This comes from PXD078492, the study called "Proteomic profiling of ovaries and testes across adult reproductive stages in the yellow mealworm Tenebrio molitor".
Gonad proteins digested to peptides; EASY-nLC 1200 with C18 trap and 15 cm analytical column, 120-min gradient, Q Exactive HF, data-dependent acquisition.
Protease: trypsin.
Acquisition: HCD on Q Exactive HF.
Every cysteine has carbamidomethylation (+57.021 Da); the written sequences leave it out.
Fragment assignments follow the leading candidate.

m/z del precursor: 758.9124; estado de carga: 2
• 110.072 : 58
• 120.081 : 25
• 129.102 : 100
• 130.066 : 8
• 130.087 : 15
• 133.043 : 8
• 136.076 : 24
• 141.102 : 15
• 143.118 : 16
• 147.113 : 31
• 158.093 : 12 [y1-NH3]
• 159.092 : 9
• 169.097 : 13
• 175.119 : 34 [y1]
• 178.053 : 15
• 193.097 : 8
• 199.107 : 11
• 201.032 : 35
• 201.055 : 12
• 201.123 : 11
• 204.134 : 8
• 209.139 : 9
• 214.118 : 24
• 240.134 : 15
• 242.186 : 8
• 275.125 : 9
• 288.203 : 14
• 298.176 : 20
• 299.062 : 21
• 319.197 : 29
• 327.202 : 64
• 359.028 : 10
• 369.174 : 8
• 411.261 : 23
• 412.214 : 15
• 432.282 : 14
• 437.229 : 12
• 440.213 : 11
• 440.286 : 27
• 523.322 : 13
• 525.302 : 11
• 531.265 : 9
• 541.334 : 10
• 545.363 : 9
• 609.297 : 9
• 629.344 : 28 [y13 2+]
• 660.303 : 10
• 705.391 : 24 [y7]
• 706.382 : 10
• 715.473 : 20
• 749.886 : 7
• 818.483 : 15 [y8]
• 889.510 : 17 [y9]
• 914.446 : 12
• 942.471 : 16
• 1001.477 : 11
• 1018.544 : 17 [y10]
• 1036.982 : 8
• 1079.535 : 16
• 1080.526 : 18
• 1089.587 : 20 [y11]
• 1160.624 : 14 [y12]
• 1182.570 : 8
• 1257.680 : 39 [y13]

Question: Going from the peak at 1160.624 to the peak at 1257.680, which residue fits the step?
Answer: Subtraction gives 97.056, which matches the residue mass of proline (P) (97.053).

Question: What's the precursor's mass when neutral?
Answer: In daltons, 1515.810, from (m/z − 1.00728) × 2.

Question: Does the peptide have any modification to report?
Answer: No, none to report.

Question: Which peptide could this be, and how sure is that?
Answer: KMPAAEALSSGLVSR (almost certain, 99%)

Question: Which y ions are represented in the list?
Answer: y1, y7, y8, y9, y10, y11, y12 and y13.

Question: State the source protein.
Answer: Chitin-binding type-2 domain-containing protein (GEV33_012838, A0A8J6H8U1), residues 1928 to 1942.

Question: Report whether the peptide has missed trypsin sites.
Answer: Count: 1. Location: after K1.